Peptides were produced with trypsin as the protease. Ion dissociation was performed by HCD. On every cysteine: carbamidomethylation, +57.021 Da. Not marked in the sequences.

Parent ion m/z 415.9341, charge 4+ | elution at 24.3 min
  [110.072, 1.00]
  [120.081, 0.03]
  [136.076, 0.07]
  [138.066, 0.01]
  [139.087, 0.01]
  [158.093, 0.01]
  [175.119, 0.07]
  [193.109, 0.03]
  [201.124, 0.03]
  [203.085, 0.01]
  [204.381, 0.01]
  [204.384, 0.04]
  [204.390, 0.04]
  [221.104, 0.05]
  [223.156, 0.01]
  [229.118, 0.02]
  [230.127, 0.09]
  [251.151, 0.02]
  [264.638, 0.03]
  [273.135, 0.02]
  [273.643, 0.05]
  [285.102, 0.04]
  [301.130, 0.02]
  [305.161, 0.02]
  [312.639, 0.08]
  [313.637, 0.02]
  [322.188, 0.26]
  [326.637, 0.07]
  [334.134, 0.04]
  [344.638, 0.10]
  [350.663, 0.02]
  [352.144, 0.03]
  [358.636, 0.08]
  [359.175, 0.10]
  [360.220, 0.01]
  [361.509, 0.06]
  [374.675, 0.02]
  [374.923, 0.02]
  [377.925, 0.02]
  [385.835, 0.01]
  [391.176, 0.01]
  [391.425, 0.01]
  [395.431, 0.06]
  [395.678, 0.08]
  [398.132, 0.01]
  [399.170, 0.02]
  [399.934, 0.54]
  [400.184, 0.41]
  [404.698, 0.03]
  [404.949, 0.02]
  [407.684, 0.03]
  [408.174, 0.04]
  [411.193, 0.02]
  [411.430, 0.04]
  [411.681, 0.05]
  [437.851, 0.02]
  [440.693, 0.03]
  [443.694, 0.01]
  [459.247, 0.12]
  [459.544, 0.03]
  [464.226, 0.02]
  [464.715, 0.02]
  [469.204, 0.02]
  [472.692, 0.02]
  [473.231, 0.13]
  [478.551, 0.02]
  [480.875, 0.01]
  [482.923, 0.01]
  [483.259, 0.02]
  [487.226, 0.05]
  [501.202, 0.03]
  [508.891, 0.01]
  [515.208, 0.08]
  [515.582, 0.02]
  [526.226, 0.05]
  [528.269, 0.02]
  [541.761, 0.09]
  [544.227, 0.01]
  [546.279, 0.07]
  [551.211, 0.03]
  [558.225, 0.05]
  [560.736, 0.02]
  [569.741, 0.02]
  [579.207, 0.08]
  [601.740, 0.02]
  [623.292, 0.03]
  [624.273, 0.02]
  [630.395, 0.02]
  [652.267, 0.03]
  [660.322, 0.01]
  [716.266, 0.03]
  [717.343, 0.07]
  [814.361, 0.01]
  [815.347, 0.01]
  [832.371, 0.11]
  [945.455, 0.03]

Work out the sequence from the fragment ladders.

Given a precursor m/z of 415.9341 and a charge of 4+, the neutral mass equals 1659.707 Da.

y series | from C-terminus | start H2O + H+ (19.018):
y1 175.119: +156.101 = R
y2 322.188: +147.069 = F
y3 459.247: +137.059 = H
y4 546.279: +87.032 = S
y5 660.322: +114.043 = N
y6 717.343: +57.021 = G
y7 832.371: +115.028 = D
y8 945.455: +113.084 = L/I
Gap from the last y ion to MH+: 715.26 = an unresolved gap

b-ion ladder, read starting at the N-terminus, from a single proton (1.007):
b2 285.102: +284.095 = a gap that fits H + M(+15.99) (order open)
b4 579.207: +294.105 = a gap that fits F + M(+15.99), or M + Y (order open)
b5 716.266: +137.059 = H

Together the steps give [gap 284.095][gap 294.105]HLDGNSHFR, with each open stretch written as its mass. Each L may be isoleucine.

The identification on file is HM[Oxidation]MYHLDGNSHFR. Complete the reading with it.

- HM[Oxidation]: calculated 284.094, observed 284.095
- MY: calculated 294.104, observed 294.105
Calculated mass 1659.703 Da; observed 1659.707 Da.

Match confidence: high, 90%
Runners-up: HMM[Oxidation]YHLDGNSHFR, very low, 5%
Assignments under the best match:
175.12 → y1
322.19 → y2
459.25 → y3
230.13 → y3++
546.28 → y4
273.64 → y4++
660.32 → y5
717.34 → y6
359.18 → y6++
832.37 → y7
945.46 → y8
473.23 → y8++
541.76 → y9++
361.51 → y9+++
623.29 → y10++
459.54 → y11+++
285.10 → b2
579.21 → b4
716.27 → b5
358.64 → b5++
472.69 → b7++
501.20 → b8++
558.23 → b9++
601.74 → b10++
158.09 → y1-NH3
305.16 → y2-NH3
528.27 → y4-H2O
264.64 → y4-H2O++
350.66 → y6-NH3++
814.36 → y7-H2O
815.35 → y7-NH3
407.68 → y7-H2O++
408.17 → y7-NH3++
464.23 → y8-H2O++
464.72 → y8-NH3++
221.10 → b2-CH4SO
352.14 → b3-CH4SO
398.13 → b3-H2O
515.21 → b4-CH4SO
652.27 → b5-CH4SO
551.21 → a4
399.93 → precursor-CH4SO++++
411.43 → precursor-H2O++++
411.68 → precursor-NH3++++
201.12 → int LD-CO
223.16 → int HL-CO
229.12 → int LD
251.15 → int HL
273.14 → int YH-CO
301.13 → int YH
400.18 → int LDGN
110.07 → imm H
120.08 → imm F
136.08 → imm Y